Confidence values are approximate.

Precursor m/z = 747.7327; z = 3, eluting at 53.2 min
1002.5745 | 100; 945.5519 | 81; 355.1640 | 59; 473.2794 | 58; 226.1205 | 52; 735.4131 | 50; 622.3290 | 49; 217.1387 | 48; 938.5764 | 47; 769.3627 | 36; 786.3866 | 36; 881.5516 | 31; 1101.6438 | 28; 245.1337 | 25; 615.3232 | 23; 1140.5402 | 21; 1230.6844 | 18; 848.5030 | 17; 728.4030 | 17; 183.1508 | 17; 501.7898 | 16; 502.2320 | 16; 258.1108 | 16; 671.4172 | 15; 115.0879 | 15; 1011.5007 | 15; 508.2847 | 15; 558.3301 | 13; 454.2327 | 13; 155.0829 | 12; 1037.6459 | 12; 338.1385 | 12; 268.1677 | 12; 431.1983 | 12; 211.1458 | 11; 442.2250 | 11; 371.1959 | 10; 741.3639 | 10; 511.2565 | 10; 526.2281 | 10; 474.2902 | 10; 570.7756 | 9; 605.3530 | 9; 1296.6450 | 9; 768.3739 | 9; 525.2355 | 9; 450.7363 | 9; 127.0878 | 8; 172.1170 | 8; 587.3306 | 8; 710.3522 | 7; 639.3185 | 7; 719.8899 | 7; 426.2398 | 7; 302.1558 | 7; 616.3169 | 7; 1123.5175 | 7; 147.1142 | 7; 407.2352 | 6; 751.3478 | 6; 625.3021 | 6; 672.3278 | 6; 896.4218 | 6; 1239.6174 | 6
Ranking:
  MLGEALGNPQEVGPLLNTM[Oxidation]IK, 0.99
Monoisotopic mass: 2240.1545 Da
Intensity explained: 87%
Bonds covered: 16 of 20
Protein match: Hypoxia-inducible factor 1-alpha inhibitor (HIF1AN, Q9NWT6)
Location: 325-345
Residues whose order the peaks leave open: M1-L2, G7-N8, P9-Q10, M19-I20
Assignments:
mz,ion
127.0878,int GP-CO
147.1142,y1
155.0829,int GP
183.1508,int PL-CO
211.1458,int PL
217.1387,a2
226.1205,int PQ
245.1337,b2
258.1108,int QE
268.1677,int GPL
302.1558,b3
355.1640,int PQE
371.1959,int LGEA
407.2352,y3
431.1983,b4
454.2327,int PQEV
473.2794,y8++
501.7898,y9++
502.2320,b5
508.2847,y4
511.2565,int PQEVG
558.3301,y5-CH4SO
587.3306,a6
615.3232,b6
622.3290,y5
671.4172,y6-CH4SO
719.8899,y13-NH3++
728.4030,y13++
735.4131,y6
768.3739,b8-H2O
769.3627,b8-NH3
786.3866,b8
848.5030,y7
881.5516,y8-CH4SO
938.5764,y9-CH4SO
945.5519,y8
1002.5745,y9
1011.5007,b10
1037.6459,y10-CH4SO
1101.6438,y10
1123.5175,b11-NH3
1140.5402,b11
1230.6844,y11
1239.6174,b12
1296.6450,b13

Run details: The sample is from Homo sapiens. Proteolysis: trypsin. MS2 fragmentation method: HCD.